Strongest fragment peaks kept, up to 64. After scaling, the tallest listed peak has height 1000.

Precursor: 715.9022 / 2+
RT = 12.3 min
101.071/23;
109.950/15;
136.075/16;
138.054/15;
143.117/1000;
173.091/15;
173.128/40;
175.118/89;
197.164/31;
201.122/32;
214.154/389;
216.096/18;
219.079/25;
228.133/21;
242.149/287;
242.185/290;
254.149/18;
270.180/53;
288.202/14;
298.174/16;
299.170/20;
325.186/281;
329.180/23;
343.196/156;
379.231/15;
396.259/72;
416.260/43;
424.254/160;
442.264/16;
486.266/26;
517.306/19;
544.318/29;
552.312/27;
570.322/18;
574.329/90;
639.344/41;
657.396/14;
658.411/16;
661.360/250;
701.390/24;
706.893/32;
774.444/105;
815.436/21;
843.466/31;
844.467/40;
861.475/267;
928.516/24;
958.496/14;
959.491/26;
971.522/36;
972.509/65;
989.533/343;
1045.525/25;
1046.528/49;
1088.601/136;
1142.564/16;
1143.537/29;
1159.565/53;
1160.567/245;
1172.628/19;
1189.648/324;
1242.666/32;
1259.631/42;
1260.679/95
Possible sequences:
- [Carbamidomethyl]-IATVQSISGTGALR (medium, 75%)
Explained peaks:
* 101.071 = immonium Q
* 143.117 = a1
* 173.091 = int(AT)
* 173.128 = int(TV-CO)
* 175.118 = y1
* 201.122 = int(TV)
* 214.154 = a2
* 216.096 = int(QS)
* 228.133 = int(VQ)
* 242.149 = b2
* 288.202 = y2
* 325.186 = b3-H2O
* 329.180 = int(TVQ)
* 343.196 = b3
* 416.260 = y4
* 424.254 = b4-H2O
* 442.264 = b4
* 486.266 = y10-H2O++
* 517.306 = y5
* 552.312 = b5-H2O
* 570.322 = b5
* 574.329 = y6
* 639.344 = b6-H2O
* 661.360 = y7
* 706.893 = parent-H2O++
* 774.444 = y8
* 843.466 = y9-H2O
* 861.475 = y9
* 971.522 = y10-H2O
* 972.509 = y10-NH3
* 989.533 = y10
* 1088.601 = y11
* 1172.628 = y12-NH3
* 1189.648 = y12
* 1242.666 = y13-H2O
* 1260.679 = y13

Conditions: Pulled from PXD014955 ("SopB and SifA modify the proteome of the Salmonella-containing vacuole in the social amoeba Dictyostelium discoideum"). Species listed for the study: Dictyostelium discoideum and Salmonella enterica subsp. enterica serovar Typhimurium str. 14028S. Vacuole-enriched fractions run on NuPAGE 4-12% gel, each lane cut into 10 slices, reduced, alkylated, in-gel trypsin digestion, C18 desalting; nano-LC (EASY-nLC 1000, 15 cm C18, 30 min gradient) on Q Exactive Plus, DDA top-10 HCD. Experimental condition: fraction: gel slice 6. Peptides were produced with trypsin as the protease. Fragmented using HCD.